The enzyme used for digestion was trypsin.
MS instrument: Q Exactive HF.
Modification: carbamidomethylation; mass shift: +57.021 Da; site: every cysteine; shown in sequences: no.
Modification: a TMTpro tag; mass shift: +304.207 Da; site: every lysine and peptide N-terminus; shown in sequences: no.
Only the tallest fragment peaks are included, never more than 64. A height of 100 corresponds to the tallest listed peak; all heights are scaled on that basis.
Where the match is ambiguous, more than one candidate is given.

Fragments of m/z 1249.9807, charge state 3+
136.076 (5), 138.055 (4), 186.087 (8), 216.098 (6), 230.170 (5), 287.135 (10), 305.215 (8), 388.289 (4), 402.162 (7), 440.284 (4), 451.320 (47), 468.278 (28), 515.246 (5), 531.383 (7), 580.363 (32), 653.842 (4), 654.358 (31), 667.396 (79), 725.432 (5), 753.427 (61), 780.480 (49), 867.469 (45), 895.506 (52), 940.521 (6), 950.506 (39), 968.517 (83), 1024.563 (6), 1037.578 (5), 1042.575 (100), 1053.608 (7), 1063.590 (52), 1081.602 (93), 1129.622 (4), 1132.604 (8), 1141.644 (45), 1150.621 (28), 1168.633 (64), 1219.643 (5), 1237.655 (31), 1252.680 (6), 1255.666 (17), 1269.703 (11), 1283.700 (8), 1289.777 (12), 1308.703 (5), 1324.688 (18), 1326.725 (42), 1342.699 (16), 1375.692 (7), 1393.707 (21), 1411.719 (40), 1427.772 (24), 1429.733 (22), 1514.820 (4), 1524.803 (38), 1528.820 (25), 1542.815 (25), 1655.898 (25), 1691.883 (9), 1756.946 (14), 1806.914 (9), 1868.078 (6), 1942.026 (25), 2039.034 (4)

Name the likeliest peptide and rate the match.
YWVNTLSSSSLLTNADYTTGQVFDLSEK, 0.99

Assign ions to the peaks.
1042.575 is y6, 1081.602 is b6, 968.517 is b5, 667.396 is y3, 1168.633 is b7, 753.427 is b3, 1063.590 is b6-H2O, 895.506 is y5, 780.480 is y4, 451.320 is y1, 1141.644 is y7, 867.469 is b4, 1326.725 is y9, 1411.719 is b10-H2O, 950.506 is b5-H2O, 1524.803 is b11-H2O, 580.363 is y2, 1237.655 is b8-H2O, 654.358 is b2, 468.278 is b1, 1150.621 is b7-H2O, 1528.820 is y11, 1655.898 is b12, 1542.815 is b11, 1942.026 is b15, 1427.772 is y10, 1429.733 is b10, 1324.688 is b9-H2O, 1255.666 is b8, 1342.699 is b9, 1756.946 is b13, 1269.703 is y8, 287.135 is internal TNA, 1806.914 is y13, 1691.883 is y12, 305.215 is whole tag, 186.087 is internal NA, 402.162 is internal TNAD, 1053.608 is a6, 940.521 is a5, 1252.680 is y8-NH3, 1024.563 is y6-H2O, 216.098 is internal NT, 725.432 is a3, 136.076 is immonium Y, 1308.703 is y9-H2O, 2039.034 is b16-H2O, 440.284 is a1, 1514.820 is a11

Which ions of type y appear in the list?
y1, y2, y3, y4, y5, y6, y7, y8, y9, y10, y11, y12 and y13.

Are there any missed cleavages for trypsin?
None were missed.